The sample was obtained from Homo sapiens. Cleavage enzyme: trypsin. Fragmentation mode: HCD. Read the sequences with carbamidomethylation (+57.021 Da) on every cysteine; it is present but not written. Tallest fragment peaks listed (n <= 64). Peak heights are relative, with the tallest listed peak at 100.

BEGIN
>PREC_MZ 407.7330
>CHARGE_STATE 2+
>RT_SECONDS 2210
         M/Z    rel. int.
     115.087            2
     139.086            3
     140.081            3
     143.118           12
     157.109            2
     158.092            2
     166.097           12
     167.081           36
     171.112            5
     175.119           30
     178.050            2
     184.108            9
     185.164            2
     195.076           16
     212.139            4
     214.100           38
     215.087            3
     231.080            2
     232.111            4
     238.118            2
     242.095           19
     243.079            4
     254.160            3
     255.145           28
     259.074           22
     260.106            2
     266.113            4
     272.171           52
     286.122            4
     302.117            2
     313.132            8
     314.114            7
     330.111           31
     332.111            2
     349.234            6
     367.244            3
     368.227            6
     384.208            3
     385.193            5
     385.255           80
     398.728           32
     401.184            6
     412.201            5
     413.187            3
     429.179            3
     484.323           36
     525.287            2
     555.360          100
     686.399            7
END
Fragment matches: 175.119 y1 +R; 272.171 y2 +P; 385.255 y3 +L; 484.323 y4 +V; 555.360 y5 +A; 686.399 y6 +M; 260.106 b2 +QM; 157.109 y1-H2O; 158.092 y1-NH3; 254.160 y2-H2O; 255.145 y2-NH3; 367.244 y3-H2O; 368.227 y3-NH3; 242.095 b2-H2O; 243.079 b2-NH3; 313.132 b3-H2O; 314.114 b3-NH3; 412.201 b4-H2O; 413.187 b4-NH3; 525.287 b5-H2O; 232.111 a2; 398.728 p-H2O++; 143.118 AV-CO internal; 171.112 AV internal
Possible identities:
* QMAVLPR, probability 0.99
Modifications: none | Error: -2.0 ppm | Intensity explained: 67% | Bonds covered: 6 of 6 | Protein: Glial cell line-derived neurotrophic factor (GDNF, P39905) | Position in protein: 82-88 | Organism: Homo sapiens | Observed mass: 813.451 Da